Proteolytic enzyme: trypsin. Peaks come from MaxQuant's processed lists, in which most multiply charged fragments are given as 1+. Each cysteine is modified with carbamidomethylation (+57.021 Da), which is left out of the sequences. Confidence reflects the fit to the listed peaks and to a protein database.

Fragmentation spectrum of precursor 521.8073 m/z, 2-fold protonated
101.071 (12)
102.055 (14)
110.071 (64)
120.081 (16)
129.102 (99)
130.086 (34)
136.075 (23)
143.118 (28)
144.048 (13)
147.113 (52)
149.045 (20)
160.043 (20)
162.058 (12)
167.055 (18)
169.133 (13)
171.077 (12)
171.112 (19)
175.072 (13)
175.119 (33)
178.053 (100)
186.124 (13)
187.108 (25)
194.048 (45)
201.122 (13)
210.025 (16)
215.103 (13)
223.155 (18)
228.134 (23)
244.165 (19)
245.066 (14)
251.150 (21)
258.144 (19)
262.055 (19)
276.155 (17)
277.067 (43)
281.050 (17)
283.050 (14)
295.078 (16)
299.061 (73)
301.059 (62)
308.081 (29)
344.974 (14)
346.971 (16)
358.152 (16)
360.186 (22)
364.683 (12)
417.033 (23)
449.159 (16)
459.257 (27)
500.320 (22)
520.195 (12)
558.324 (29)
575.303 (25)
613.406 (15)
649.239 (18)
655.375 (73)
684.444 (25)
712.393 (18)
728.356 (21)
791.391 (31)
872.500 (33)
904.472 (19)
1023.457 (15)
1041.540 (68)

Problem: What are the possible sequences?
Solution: VAGMAIAGKPK 99%

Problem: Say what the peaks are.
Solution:
  129.102 y1-H2O
  130.086 y1-NH3
  143.118 a2
  147.113 y1
  171.112 b2
  228.134 b3
  244.165 y2
  500.320 y5
  613.406 y6
  684.444 y7
  872.500 y9

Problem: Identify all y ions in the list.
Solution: y1, y2, y5, y6, y7 and y9.

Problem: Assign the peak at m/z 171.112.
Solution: m/z 171.112 is labelled b2, which refers to the first 2 residues (VA), charge 1+.

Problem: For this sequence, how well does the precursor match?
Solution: The mass error is -0.4 ppm, as the calculated m/z is 521.8075.

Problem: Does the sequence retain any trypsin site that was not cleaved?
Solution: There are none.